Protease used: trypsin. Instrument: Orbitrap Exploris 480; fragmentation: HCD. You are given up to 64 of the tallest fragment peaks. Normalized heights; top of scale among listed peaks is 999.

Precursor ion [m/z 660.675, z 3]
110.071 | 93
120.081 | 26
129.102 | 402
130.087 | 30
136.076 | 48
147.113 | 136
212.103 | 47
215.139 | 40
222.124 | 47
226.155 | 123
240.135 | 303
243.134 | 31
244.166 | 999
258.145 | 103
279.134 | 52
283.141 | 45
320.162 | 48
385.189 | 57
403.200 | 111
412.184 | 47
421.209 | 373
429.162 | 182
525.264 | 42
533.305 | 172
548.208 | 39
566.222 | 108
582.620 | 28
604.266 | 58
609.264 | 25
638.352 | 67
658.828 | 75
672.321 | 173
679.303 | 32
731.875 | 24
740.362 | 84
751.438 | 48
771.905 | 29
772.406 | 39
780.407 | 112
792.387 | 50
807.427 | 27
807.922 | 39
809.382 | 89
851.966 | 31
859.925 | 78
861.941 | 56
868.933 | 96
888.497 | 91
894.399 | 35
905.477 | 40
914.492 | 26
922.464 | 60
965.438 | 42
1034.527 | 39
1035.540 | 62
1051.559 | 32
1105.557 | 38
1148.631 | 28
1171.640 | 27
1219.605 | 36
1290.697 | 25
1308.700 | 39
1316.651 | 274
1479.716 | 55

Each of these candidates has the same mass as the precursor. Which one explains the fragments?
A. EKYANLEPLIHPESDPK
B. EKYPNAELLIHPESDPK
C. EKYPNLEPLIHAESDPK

Candidate B, EKYPNAELLIHPESDPK.

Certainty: confident
Fragment annotation:
  110.071 imm(H)
  129.102 y1-H2O
  130.087 y1-NH3
  136.076 imm(Y)
  147.113 y1
  212.103 int(PN)
  215.139 int(EL-CO)
  226.155 y2-H2O
  240.135 b2-H2O
  243.134 int(EL)
  244.166 y2
  258.145 b2
  279.134 y5-H2O++
  283.141 int(PNA)
  403.200 b3-H2O
  412.184 int(PNAE)
  421.209 b3
  429.162 int(PESD)
  525.264 int(PNAEL)
  638.352 int(PNAELL)
  672.321 y6
  731.875 y13++
  780.407 y14++
  809.382 y7
  859.925 b15-H2O++
  861.941 y15++
  868.933 b15++
  922.464 y8
  1035.540 y9
  1148.631 y10
  1171.640 b10
  1290.697 b11-H2O
  1308.700 b11